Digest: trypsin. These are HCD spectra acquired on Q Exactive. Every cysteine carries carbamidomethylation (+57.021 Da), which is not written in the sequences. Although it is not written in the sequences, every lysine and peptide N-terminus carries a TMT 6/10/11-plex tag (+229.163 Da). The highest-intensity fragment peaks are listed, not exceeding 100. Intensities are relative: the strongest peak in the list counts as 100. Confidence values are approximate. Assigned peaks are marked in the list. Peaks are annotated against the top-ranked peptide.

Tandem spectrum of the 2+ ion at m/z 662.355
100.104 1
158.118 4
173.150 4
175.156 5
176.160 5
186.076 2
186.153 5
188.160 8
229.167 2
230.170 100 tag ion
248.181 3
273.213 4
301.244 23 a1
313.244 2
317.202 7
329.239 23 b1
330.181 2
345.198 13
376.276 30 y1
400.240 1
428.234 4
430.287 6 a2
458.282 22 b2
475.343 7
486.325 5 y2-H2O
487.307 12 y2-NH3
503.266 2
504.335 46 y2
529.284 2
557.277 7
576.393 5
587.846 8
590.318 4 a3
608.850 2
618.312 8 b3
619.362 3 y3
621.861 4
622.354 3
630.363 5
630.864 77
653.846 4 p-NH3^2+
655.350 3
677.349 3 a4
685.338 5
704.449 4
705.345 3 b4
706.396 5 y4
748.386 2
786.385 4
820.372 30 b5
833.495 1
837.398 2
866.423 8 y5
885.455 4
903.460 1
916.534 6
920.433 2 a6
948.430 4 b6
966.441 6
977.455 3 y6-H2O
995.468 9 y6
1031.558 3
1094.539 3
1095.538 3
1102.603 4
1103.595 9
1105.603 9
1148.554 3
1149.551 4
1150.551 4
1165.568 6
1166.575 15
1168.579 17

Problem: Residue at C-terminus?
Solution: That is lysine (K).

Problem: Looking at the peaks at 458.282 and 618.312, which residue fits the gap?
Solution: The residue matching the gap of 160.030 is cysteine (C) with carbamidomethylation, residue mass 160.031.

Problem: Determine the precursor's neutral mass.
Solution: Applying (m/z − 1.00728) × 2 yields 1322.695 Da.

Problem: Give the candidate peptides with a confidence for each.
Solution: VECSDQK
Probability: 99%

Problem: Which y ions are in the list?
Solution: y1, y2, y3, y4, y5 and y6.

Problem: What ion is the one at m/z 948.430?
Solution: The ion b6 accounts for m/z 948.430: the first 6 residues (VECSDQ), charge 1+.